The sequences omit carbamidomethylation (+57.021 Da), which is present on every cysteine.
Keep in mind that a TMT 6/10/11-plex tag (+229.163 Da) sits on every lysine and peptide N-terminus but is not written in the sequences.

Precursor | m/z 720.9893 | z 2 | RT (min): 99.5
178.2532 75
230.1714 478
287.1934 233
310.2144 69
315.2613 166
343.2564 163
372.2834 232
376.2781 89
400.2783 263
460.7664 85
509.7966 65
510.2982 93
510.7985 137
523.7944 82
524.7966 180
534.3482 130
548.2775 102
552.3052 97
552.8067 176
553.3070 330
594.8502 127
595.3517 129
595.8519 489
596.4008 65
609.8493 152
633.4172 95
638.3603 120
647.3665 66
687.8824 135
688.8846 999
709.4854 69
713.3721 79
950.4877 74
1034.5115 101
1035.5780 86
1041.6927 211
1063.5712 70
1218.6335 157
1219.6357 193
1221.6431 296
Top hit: GIPVIVVSAK
Probability correct: 99%
Formula: C62[13C]8H123N13[15N]2O16 | Calculated monoisotopic mass: 1439.9481 Da | Mass error: +11.0 ppm | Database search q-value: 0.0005 | Organism: Desulfitobacterium hafniense | Order not fixed by the main ion series: P3-V4, S8-A9
Annotated peaks:
178.2532 75 unassigned
230.1714 478 cleaved tag
287.1934 233 b1+
310.2144 69 unassigned
315.2613 166 unassigned
343.2564 163 unassigned
372.2834 232 a2+
376.2781 89 y1+
400.2783 263 b2+
460.7664 85 unassigned
509.7966 65 unassigned
510.2982 93 unassigned
510.7985 137 unassigned
523.7944 82 unassigned
524.7966 180 unassigned
534.3482 130 y3+
548.2775 102 unassigned
552.3052 97 unassigned
552.8067 176 unassigned
553.3070 330 unassigned
594.8502 127 unassigned
595.3517 129 unassigned
595.8519 489 unassigned
596.4008 65 b4+
609.8493 152 unassigned
633.4172 95 y4+
638.3603 120 unassigned
647.3665 66 unassigned
687.8824 135 unassigned
688.8846 999 unassigned
709.4854 69 b5+
713.3721 79 unassigned
950.4877 74 unassigned
1034.5115 101 unassigned
1035.5780 86 unassigned
1041.6927 211 y8+
1063.5712 70 unassigned
1218.6335 157 unassigned
1219.6357 193 unassigned
1221.6431 296 unassigned

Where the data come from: The sample was taken from Desulfitobacterium hafniense DCB-2. Conditions of this sample: strain: DCB-2; material: cells; extract: OFF-Gel peptide fraction; fraction: 12. Enzymatic digestion was performed using trypsin. Spectra were recorded on Orbitrap Fusion Lumos using HCD fragmentation.